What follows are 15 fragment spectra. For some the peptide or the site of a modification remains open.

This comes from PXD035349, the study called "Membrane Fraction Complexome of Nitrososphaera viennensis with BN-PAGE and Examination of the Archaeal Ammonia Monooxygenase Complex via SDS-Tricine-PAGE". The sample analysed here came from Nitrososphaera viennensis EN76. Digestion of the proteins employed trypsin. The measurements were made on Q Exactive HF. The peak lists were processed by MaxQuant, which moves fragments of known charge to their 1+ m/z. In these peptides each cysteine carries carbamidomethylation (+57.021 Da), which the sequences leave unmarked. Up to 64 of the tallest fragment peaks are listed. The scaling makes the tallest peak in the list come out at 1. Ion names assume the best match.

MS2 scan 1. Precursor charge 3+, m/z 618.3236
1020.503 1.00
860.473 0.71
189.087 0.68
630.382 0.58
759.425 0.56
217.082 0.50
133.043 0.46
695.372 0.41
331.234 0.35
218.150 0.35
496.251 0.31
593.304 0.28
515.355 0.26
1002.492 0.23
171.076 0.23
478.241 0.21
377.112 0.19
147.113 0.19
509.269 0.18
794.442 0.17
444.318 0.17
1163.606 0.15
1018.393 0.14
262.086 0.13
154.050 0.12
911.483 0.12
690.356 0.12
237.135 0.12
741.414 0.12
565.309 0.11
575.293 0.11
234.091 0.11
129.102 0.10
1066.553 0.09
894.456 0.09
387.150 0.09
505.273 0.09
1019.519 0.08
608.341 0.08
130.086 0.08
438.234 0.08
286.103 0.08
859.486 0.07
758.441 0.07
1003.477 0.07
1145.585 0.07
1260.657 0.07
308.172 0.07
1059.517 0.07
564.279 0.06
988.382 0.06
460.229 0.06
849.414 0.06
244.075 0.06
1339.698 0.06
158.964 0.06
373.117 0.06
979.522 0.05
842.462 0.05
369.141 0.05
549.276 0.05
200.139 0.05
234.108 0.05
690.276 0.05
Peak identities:
147.113 y1
218.150 y2
438.234 y4
509.269 y5
608.341 y6
695.372 y7
794.442 y8
979.522 y10
1066.553 y11
1163.606 y12
1260.657 y13
237.135 b2
308.172 b3
496.251 b5
593.304 b6
690.356 b7
1059.517 b11
129.102 y1-H2O
130.086 y1-NH3
200.139 y2-H2O
1145.585 y12-H2O
1339.698 y14-H2O
478.241 b5-H2O
575.293 b6-H2O
565.309 a6
564.279 int PPPSGQ
Top hit: VHASTPPPSGQVSVAGYAK (confidence 99%)
Explained intensity: 31%; Source protein: Uncharacterized protein (NVIE_018560, A0A060HRG3); Measured neutral mass: 1851.949 Da

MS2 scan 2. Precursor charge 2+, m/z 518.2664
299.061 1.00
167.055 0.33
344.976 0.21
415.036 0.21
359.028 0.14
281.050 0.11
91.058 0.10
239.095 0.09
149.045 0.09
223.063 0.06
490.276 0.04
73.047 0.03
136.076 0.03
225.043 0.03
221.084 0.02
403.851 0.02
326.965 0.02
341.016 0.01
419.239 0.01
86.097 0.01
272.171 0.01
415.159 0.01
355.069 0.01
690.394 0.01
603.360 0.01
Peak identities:
272.171 y2
419.239 y3
490.276 y4
603.360 y5
690.394 y6
415.159 b4-H2O
86.097 L/I immonium
136.076 Y immonium
Top hit: (-17.03)-QAYSIAFPR (confidence 90%)
Explained intensity: 6%; Source protein: Uncharacterized protein (NVIE_015150, A0A060HKG3); Measured neutral mass: 1034.518 Da

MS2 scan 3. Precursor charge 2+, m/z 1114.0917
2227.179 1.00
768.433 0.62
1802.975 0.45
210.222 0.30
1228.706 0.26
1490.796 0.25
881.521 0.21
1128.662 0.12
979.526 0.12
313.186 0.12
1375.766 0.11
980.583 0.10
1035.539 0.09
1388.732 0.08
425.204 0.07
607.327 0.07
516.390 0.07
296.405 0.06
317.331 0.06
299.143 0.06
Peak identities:
768.433 y8
881.521 y9
980.583 y10
1228.706 y12
1375.766 y13
1490.796 y14
1802.975 y17
425.204 b4
2227.179 p
313.186 int PSK
Top hit: (-17.03)-QVVDPSKDFTFVLPIGASAPR (confidence 90%)
Explained intensity: 75%; Source protein: Uncharacterized protein (NVIE_016740, A0A060HS03); Measured neutral mass: 2226.169 Da

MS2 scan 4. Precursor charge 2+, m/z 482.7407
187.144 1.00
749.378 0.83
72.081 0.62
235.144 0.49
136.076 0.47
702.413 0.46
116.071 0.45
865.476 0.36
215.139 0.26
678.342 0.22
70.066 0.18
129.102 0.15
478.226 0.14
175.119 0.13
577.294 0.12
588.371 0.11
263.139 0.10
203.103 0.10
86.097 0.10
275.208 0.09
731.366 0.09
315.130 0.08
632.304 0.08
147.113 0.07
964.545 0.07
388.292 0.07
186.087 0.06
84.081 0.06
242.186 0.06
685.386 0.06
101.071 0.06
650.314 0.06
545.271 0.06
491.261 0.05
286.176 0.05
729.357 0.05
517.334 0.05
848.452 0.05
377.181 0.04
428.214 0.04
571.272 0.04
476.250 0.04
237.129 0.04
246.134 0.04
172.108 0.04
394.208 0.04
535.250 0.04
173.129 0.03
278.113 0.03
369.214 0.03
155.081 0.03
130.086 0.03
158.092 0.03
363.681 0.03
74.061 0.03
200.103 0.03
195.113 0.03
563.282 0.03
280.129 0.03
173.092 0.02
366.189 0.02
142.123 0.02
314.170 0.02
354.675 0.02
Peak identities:
116.071 y1
203.103 y2
571.272 y6
200.103 b2
394.208 b4
491.261 b5
650.314 y7-H2O
280.129 b3-NH3
377.181 b4-NH3
101.071 a1
172.108 a2
70.066 P immonium
Top hit: QAPPPPSSSP (confidence 90%)
Explained intensity: 13%; Source protein: DUF3198 domain-containing protein (NVIE_008690, A0A060HNF2); Measured neutral mass: 963.467 Da

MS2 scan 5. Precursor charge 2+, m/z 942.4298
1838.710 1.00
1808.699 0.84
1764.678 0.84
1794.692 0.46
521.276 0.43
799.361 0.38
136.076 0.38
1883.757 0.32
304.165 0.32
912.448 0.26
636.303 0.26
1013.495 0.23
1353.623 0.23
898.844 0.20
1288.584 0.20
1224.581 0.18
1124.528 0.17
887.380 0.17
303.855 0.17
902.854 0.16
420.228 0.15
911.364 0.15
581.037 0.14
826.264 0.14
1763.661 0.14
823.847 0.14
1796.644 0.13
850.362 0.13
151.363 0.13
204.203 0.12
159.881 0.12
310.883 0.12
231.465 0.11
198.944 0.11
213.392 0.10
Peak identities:
420.228 y3
521.276 y4
636.303 y5
799.361 y6
912.448 y7
1013.495 y8
1288.584 y10
304.165 b3
1124.528 y9-NH3
136.076 Y immonium
Top hit: VGFYEM(+15.99)QTLYDTCLK (confidence 99%)
Explained intensity: 30%; Source protein: succinate dehydrogenase (sdhA, A0A060HMQ1); Measured neutral mass: 1882.845 Da

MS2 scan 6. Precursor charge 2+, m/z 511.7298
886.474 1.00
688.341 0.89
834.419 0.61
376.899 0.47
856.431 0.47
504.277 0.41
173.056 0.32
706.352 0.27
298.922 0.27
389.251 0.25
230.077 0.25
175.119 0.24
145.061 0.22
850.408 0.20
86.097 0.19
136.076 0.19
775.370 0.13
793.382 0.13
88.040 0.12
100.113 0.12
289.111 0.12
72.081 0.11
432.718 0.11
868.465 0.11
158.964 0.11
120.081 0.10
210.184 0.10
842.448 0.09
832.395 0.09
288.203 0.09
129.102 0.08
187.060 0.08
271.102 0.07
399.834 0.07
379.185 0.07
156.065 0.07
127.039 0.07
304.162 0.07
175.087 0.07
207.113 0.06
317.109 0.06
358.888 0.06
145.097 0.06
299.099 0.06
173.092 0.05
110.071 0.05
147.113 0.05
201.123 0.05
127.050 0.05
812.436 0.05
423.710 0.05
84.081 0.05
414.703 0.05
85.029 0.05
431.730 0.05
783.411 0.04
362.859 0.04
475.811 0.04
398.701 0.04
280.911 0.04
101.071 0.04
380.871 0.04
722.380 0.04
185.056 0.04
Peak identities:
175.119 y1
304.162 y2
850.408 y8
173.056 b2
832.395 y8-H2O
88.040 a1
145.061 a2
86.097 L/I immonium
Top hit: DGMGIASSER (confidence 70%) / DGGMIASSER (confidence 10%)
Measured neutral mass: 1021.445 Da

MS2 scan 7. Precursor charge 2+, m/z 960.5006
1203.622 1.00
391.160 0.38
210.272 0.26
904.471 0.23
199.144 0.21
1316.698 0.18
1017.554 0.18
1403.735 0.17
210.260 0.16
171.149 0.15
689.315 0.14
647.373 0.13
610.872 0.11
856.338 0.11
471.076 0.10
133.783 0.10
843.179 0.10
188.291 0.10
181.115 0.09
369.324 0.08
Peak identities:
647.373 y6
904.471 y8
1017.554 y9
1203.622 y11
1316.698 y12
1403.735 y13
199.144 b2
171.149 a2
Top hit: VVSSGSSIGEIQESVNSLK (confidence 90%)
Explained intensity: 57%; Source protein: Uncharacterized protein (NVIE_016730, A0A060HR06); Measured neutral mass: 1918.987 Da

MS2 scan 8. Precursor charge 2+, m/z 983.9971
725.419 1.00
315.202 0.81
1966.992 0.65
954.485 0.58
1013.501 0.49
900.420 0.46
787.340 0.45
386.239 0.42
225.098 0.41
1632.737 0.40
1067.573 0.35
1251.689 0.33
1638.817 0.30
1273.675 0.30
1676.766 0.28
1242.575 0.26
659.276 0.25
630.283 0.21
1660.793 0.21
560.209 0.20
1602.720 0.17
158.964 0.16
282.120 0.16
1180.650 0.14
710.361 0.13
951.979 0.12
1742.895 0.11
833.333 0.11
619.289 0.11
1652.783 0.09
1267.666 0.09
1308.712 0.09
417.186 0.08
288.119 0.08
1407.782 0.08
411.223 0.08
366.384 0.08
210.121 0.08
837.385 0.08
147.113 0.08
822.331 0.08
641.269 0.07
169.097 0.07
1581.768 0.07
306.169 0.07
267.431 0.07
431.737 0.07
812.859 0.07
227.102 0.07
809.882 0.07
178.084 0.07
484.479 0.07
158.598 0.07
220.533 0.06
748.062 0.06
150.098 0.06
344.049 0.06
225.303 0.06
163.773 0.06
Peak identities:
147.113 y1
315.202 y3
386.239 y4
725.419 y7
954.485 y10
1067.573 y11
1180.650 y12
1308.712 y13
1407.782 y14
1742.895 y17
225.098 b2
282.120 b3
560.209 b5
659.276 b6
787.340 b7
900.420 b8
1013.501 b9
1242.575 b12
1652.783 b16
641.269 b6-H2O
1966.992 p
169.097 int AP
227.102 int PE
411.223 int PEIA
Top hit: SHGYDVQIIGGDPEIAPAK (confidence 99%)
Explained intensity: 63%; Source protein: ABC uptake transporter, substrate-binding protein (NVIE_028050, A0A060HUG7); Measured neutral mass: 1965.980 Da

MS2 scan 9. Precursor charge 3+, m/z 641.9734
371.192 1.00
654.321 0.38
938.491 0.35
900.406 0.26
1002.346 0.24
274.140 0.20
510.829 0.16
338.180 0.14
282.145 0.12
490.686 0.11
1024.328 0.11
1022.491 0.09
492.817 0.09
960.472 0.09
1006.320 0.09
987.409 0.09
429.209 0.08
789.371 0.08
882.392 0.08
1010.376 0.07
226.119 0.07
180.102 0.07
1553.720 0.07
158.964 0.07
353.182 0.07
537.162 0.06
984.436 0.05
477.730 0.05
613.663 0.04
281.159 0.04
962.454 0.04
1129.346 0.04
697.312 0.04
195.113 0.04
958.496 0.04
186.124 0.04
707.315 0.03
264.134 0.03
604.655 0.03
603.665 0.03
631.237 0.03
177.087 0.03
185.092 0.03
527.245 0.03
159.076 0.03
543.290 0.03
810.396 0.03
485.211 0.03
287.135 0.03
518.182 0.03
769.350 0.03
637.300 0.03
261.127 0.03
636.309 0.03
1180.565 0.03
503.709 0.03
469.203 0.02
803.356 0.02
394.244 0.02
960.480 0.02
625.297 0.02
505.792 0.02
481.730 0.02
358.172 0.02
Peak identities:
177.087 y2
274.140 y3
371.192 y4
186.124 b2
358.172 b4
429.209 b5
654.321 b7
1022.491 b11
1180.565 b13
1553.720 b17
159.076 y2-H2O
353.182 y4-H2O
226.119 b3-NH3
637.300 b7-NH3
625.297 b14-H2O++
962.454 p++
185.092 int PS
195.113 int PP
264.134 int PPS-H2O
282.145 int PPS
287.135 int TGQ
527.245 int PPSSGT
Top hit: GKGDAPQPPSSGTSTGQPPSA (confidence 90%)
Explained intensity: 46%; Source protein: Putative signal peptidase I (NVIE_017480, A0A060HR70); Measured neutral mass: 1922.898 Da

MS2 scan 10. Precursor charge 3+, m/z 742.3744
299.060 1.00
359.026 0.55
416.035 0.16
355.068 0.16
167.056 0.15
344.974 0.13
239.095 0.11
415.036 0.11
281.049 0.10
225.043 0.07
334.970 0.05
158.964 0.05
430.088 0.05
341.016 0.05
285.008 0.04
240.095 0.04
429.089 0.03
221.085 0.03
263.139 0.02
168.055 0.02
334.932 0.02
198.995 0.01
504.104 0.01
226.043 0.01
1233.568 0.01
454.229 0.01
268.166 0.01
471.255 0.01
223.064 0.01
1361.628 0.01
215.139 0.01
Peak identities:
263.139 y2
215.139 b2
471.255 b5
268.166 b3-H2O
454.229 b5-NH3
Top hit: LTAANLQTTAEDREFSLTFP (confidence 60%)
Measured neutral mass: 2224.101 Da

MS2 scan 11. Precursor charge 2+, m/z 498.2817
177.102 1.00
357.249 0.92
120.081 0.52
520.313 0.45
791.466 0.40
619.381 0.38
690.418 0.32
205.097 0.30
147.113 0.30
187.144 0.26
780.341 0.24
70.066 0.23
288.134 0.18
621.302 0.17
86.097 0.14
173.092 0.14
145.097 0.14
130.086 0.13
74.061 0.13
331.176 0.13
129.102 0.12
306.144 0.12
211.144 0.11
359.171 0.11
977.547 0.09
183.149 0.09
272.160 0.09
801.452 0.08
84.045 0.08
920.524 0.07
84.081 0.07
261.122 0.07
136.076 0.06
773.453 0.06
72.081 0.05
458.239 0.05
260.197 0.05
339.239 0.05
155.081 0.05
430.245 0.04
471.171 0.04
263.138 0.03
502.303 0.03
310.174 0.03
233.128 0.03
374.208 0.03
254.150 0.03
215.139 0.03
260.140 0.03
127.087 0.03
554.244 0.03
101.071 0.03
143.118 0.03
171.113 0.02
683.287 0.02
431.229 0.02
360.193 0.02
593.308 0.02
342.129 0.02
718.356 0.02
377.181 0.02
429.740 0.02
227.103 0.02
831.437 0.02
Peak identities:
147.113 y1
260.197 y2
357.249 y3
520.313 y4
619.381 y5
690.418 y6
791.466 y7
205.097 b2
306.144 b3
377.181 b4
129.102 y1-H2O
130.086 y1-NH3
339.239 y3-H2O
502.303 y4-H2O
773.453 y7-H2O
920.524 y8-H2O
288.134 b3-H2O
359.171 b4-H2O
458.239 b5-H2O
621.302 b6-H2O
718.356 b7-H2O
831.437 b8-H2O
177.102 a2
143.118 int AV-CO
145.097 int TA-CO
155.081 int TA-H2O
171.113 int AV
173.092 int TA
183.149 int PI-CO
211.144 int PI
233.128 int YP-CO
254.150 int TAV-H2O
261.122 int YP
263.138 int VY
272.160 int TAV
360.193 int VYP
374.208 int YPI
431.229 int AVYP
70.066 P immonium
72.081 V immonium
74.061 T immonium
84.081 K-NH3 immonium
86.097 L/I immonium
120.081 F immonium
136.076 Y immonium
Top hit: GFTAVYPIK (confidence 99%)
Explained intensity: 86%; Source protein: Protein translocase subunit SecY (secY, A0A060HJD1); Measured neutral mass: 994.549 Da

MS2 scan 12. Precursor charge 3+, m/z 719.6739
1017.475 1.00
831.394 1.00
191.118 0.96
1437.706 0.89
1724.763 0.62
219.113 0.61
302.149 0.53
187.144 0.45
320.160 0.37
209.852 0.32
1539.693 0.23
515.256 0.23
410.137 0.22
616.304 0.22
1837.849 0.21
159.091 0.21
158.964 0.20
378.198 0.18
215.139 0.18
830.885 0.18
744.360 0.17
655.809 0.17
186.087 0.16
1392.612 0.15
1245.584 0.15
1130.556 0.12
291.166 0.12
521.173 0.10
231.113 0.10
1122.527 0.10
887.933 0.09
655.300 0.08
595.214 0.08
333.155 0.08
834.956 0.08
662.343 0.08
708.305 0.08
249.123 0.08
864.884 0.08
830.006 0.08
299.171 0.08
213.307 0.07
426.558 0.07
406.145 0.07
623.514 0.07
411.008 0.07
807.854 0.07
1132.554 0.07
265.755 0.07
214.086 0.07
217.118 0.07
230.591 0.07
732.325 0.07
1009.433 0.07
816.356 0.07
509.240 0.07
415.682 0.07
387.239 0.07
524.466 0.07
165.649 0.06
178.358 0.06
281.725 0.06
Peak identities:
291.166 y3
378.198 y4
515.256 y5
616.304 y6
744.360 y7
831.394 y8
1017.475 y9
509.240 y9++
1130.556 y10
1245.584 y11
1392.612 y12
1539.693 y13
1724.763 y15
1837.849 y16
219.113 b2
320.160 b3
217.118 y2-NH3
249.123 y5-H2O++
302.149 b3-H2O
1122.527 b10-H2O
191.118 a2
186.087 int GQ
187.144 int TL-CO
215.139 int TL
299.171 int LGQ
333.155 int GQF
410.137 int FM(+15.99)D
159.091 W immonium
Top hit: AFTLGQFM(+15.99)DIWSQTHSGSK (confidence 99%)
Explained intensity: 69%; Source protein: Uncharacterized protein (NVIE_013950, A0A060HK17); Measured neutral mass: 2156.000 Da

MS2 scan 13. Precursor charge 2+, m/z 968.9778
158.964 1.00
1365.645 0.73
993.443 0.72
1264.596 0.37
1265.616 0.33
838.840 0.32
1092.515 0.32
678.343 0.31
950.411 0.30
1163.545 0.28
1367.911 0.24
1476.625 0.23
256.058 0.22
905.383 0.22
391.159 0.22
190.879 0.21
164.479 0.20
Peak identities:
678.343 y7
993.443 y10
1092.515 y11
1163.545 y12
1264.596 y13
1365.645 y14
Top hit: SGVNTLTTAVGEETGTNTGK (confidence 90%)
Explained intensity: 44%; Source protein: Uncharacterized protein (NVIE_016740, A0A060HS03); Measured neutral mass: 1935.941 Da

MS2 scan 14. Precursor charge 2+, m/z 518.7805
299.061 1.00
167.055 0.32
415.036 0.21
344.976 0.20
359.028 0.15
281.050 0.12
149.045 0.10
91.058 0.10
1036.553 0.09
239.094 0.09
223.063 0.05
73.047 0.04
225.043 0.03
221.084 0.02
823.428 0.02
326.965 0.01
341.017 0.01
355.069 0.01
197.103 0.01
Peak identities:
823.428 y7
197.103 b2-NH3
1036.553 p
Top hit: GRPPEEVPR (confidence 60%)
Measured neutral mass: 1035.546 Da

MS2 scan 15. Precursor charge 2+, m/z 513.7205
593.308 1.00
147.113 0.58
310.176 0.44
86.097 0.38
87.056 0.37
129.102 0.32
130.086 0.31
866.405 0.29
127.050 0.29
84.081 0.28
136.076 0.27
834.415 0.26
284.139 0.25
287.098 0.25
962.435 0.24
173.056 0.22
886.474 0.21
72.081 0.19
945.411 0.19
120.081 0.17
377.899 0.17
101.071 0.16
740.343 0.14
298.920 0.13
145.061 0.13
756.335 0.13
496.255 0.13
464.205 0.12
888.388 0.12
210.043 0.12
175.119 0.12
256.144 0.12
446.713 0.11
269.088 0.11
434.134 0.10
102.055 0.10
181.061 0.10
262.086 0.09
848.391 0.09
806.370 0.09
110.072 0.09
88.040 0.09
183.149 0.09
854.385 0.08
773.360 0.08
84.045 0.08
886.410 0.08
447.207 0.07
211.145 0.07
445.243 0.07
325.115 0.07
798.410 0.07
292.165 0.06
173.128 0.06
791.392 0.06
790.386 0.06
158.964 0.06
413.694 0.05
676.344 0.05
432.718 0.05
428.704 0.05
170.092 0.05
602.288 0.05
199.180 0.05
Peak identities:
147.113 y1
310.176 y2
496.255 y3
593.308 y4
740.343 y5
854.385 y6
173.056 b2
287.098 b3
434.134 b4
129.102 y1-H2O
130.086 y1-NH3
292.165 y2-H2O
676.344 y5-CH4SO
790.386 y6-CH4SO
269.088 b3-H2O
145.061 a2
84.081 K-NH3 immonium
87.056 N immonium
88.040 D immonium
136.076 Y immonium
791.392 y6-CH4SO M+1
Top hit: GDNM(+15.99)PWYK (confidence 99%)
Explained intensity: 48%; Source protein: Elongation factor 1-alpha (ef1a, A0A060HQ54); Measured neutral mass: 1025.426 Da